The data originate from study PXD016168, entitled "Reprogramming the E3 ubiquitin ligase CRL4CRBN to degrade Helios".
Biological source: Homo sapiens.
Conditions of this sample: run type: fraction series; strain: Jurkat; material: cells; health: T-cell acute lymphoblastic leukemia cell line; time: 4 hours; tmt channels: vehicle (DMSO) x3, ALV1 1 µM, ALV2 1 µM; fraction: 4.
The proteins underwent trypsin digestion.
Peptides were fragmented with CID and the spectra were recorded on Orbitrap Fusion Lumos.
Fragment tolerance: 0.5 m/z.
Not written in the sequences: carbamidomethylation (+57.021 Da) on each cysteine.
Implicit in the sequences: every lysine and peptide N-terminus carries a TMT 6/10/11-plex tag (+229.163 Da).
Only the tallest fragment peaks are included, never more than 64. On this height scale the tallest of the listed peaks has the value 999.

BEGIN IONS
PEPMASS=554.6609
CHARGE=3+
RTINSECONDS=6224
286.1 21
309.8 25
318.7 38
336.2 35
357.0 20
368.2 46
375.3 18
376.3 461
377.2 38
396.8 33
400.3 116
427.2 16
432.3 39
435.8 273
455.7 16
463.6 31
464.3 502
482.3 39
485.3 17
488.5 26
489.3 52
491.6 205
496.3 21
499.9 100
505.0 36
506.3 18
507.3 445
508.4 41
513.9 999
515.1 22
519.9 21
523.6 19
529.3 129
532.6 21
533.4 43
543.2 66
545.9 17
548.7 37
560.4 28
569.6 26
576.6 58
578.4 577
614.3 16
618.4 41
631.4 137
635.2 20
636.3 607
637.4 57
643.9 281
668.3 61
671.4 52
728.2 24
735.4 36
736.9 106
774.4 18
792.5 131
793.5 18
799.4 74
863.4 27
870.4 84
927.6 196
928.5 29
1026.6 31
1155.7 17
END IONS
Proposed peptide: SILQQAGVEMK
Certainty: 0.99
Alternatives: none
Molecular formula: C67[13C]8H130N16[15N]2O21S | Mass error: +1.3 ppm | Bonds covered: 8 of 10 | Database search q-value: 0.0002 | Organism: Homo sapiens | Neutral mass: 1660.961 Da | Order taken from the database: S1-L3
Fragment annotation:
318.7	y3²⁺
368.2	y4²⁺
376.3	y1
377.2	y1 isotope
396.8	y5²⁺
400.3	b5²⁺
432.3	y6²⁺
435.8	b6²⁺
464.3	b7²⁺
489.3	y2-H2O
496.3	y7²⁺
507.3	y2
508.4	y2 isotope
513.9	b8²⁺
560.4	y8²⁺
578.4	b9²⁺
618.4	y3-H2O
636.3	y3
637.4	y3 isotope
643.9	b10²⁺
671.4	b4
735.4	y4
792.5	y5
793.5	y5 isotope
799.4	b5
863.4	y6
870.4	b6
927.6	b7
928.5	b7 isotope
1026.6	b8
1155.7	b9